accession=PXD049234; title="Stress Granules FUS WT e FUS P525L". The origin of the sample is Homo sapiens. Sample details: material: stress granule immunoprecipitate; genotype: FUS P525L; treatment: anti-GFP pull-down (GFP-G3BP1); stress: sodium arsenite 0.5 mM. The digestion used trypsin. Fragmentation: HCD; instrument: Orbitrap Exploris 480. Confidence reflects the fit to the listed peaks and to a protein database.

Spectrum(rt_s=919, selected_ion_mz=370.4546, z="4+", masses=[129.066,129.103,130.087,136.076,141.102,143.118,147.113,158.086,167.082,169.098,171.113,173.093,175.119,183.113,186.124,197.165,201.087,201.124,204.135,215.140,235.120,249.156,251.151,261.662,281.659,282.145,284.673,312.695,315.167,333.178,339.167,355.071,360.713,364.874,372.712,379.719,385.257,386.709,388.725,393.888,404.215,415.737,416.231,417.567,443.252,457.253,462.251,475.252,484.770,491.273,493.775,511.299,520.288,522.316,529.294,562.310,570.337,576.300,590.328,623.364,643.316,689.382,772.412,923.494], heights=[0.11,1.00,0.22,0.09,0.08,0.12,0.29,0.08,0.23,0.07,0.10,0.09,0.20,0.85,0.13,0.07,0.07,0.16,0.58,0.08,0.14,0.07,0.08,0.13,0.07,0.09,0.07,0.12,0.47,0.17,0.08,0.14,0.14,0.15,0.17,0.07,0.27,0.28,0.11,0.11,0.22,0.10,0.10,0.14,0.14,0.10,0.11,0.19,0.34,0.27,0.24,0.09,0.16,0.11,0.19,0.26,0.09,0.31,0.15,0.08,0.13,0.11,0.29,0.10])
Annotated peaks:
147.113,y1 +K
204.135,y2 +G
333.178,y3 +E
404.215,y4 +A
475.252,y5 +A
576.300,y6 +T
689.382,y7 +I
923.494,y9 +PH
462.251,y9²⁺
590.328,y12²⁺ +GAK
393.888,y12³⁺
417.567,y13³⁺ +A
129.103,y1-H2O
130.087,y1-NH3
186.124,y2-H2O
315.167,y3-H2O
158.086,y3-H2O²⁺
282.145,b3-H2O
339.167,b4-H2O
772.412,b8-H2O
386.709,b8-H2O²⁺
443.252,b9-H2O²⁺
493.775,b10-H2O²⁺
529.294,b11-H2O²⁺
201.124,a2
129.066,int AG
143.118,int VA-CO
171.113,int VA
173.093,int TA
201.087,int AE
215.140,int IT
235.120,int PH
251.151,int HI
520.288,int PHITA
Proposed peptide: EVAGAKPHITAAEGK - confident
Modifications: none | Molecular formula: C64H107N19O21 | Error: +0.3 ppm | Intensity explained: 58% | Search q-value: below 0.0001 | From protein: MICOS complex subunit MIC60 (IMMT, Q16891) | Position in protein: 316-330 | Stretches of unproven order: E1-V2, G4-K6, P7-H8